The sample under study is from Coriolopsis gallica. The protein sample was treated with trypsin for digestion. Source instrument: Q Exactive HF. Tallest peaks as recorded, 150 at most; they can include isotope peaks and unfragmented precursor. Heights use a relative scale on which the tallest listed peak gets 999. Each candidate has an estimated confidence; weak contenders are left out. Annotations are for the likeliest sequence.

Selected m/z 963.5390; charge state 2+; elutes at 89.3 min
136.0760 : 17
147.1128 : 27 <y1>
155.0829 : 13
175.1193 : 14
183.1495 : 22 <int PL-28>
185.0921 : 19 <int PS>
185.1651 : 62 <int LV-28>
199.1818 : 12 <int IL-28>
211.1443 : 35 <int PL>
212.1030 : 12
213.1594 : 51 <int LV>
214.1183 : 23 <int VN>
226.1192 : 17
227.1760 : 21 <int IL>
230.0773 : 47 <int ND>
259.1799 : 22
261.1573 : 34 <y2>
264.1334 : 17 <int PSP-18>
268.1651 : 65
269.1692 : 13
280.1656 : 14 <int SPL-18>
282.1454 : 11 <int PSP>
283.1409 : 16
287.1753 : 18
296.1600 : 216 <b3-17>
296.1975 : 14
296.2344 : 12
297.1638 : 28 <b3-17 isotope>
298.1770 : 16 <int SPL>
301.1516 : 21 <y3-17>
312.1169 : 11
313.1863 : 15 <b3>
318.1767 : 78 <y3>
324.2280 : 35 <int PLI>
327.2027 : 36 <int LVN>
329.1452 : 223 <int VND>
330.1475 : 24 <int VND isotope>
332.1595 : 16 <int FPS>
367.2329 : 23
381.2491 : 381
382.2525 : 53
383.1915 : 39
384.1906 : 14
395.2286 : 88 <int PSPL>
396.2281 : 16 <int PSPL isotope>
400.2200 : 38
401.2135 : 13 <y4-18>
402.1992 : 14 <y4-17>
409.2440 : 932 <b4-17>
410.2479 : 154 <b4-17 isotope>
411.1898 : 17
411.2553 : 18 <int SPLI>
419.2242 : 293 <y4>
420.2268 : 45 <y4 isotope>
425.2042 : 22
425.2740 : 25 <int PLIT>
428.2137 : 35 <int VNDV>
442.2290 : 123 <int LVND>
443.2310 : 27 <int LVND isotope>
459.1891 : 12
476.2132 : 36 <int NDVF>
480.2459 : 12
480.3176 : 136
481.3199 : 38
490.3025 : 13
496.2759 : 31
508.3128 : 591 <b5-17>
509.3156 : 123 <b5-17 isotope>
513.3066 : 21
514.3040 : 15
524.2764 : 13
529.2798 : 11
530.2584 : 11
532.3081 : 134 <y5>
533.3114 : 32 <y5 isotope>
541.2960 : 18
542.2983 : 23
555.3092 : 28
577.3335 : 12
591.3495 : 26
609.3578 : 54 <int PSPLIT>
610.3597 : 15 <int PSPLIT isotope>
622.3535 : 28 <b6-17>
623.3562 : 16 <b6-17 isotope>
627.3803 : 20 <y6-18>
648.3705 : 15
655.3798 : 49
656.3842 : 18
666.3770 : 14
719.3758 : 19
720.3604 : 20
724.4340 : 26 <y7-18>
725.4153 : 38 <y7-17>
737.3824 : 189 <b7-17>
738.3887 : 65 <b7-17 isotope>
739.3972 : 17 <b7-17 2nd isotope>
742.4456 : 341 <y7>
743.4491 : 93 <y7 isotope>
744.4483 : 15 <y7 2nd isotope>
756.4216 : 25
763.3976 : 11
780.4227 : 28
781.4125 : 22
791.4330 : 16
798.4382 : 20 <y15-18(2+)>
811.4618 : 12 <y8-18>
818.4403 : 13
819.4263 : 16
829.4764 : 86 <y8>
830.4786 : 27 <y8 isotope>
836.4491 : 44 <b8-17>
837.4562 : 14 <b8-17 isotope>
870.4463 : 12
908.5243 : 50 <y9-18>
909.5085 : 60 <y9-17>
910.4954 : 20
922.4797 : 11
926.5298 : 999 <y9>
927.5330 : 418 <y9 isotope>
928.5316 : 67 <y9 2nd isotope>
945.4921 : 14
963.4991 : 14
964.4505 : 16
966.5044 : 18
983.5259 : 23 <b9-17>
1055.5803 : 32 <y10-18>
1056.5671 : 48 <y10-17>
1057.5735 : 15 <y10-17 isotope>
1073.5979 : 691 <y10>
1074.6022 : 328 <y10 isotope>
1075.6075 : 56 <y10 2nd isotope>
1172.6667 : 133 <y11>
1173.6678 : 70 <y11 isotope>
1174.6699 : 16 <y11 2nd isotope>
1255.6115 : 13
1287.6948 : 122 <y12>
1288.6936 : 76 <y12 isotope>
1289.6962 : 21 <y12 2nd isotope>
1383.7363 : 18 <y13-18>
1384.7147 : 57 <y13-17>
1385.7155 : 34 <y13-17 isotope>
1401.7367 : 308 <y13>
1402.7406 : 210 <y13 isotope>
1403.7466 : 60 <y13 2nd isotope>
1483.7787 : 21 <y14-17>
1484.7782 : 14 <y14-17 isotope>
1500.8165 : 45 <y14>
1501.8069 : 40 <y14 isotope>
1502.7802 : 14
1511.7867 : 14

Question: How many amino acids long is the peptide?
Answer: 18 amino acid residues.

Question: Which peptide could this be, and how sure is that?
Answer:
1) QAILVNDVFPSPLITGNK | 0.99